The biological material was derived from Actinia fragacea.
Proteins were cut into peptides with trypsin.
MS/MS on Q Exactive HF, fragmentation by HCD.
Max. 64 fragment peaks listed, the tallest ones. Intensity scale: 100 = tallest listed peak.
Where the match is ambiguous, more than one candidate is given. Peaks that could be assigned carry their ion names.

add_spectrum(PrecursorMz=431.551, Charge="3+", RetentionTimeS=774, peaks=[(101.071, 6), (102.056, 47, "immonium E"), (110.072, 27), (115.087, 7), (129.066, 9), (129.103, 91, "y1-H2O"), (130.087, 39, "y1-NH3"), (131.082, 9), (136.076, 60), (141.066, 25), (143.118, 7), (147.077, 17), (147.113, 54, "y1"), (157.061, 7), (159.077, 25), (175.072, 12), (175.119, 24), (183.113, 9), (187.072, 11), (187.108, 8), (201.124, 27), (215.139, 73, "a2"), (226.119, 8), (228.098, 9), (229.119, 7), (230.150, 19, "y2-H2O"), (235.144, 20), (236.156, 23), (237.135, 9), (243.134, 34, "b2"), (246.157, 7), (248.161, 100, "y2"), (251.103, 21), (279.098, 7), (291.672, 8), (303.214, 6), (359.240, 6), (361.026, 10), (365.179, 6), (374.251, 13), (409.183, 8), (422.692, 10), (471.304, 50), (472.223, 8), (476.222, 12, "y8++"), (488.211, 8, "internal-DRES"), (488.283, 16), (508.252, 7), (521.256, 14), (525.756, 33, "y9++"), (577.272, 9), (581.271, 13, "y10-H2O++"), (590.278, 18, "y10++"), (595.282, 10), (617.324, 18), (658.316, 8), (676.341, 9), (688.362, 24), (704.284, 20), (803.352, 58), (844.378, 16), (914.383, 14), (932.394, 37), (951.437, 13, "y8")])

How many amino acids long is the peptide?
Its length is 11 residues.

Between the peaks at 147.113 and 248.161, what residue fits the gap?
The residue mass of threonine (T) is 101.048, which matches the gap of 101.048.

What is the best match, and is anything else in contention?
{"LEVTDRESDTK": "very strong, 99%"}

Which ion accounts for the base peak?
For m/z 248.161, the assignment is y2: the last 2 residues (TK), charge 1+.

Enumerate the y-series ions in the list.
y1, y2, y8, y9 and y10.

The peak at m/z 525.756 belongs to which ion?
For m/z 525.756, the assignment is y9++: the last 9 residues (VTDRESDTK), charge 2+.